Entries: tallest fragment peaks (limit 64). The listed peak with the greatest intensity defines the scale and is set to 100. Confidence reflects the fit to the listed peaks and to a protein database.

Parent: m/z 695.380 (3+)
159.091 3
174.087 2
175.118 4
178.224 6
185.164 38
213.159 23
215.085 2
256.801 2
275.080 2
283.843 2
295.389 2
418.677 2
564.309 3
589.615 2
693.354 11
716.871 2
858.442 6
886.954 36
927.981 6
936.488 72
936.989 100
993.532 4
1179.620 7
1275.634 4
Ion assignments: 175.118 y1 +R, 564.309 y4 +FIE, 693.354 y5 +E, 1275.634 y10, 858.442 y14++, 886.954 y15++ +G, 936.488 y16++ +V, 213.159 b2 +VI, 927.981 y16-NH3++, 185.164 a2, 159.091 immonium W, 936.989 y16++ iso1
Putative peptide: VIVGNGLRPAIWDEFIER
Match probability: 90%
Modifications: none; Molecular formula: C96H150N26O26; Backbone bonds with an ion: 7 of 17; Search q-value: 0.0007; Taxon: Mycolicibacterium smegmatis; Order taken from the database: V1-I2, N5-R8, P9-D13, F15-E17

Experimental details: Taxonomy: Mycolicibacterium smegmatis. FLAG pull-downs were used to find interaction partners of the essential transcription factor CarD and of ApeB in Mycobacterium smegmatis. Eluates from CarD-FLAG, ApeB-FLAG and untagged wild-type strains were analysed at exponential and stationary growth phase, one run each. Conditions of this sample: material: cells; genotype: ApeB-FLAG; treatment: anhydrotetracycline induction; dose: 10 ng/mL anhydrotetracycline; time: stationary phase (24 h); medium: Middlebrook 7H9 with 0.2% glycerol and 0.05% Tween 80; extract: anti-FLAG immunoprecipitation eluate. Digestion was done with trypsin. Setup: Orbitrap Fusion Lumos, HCD.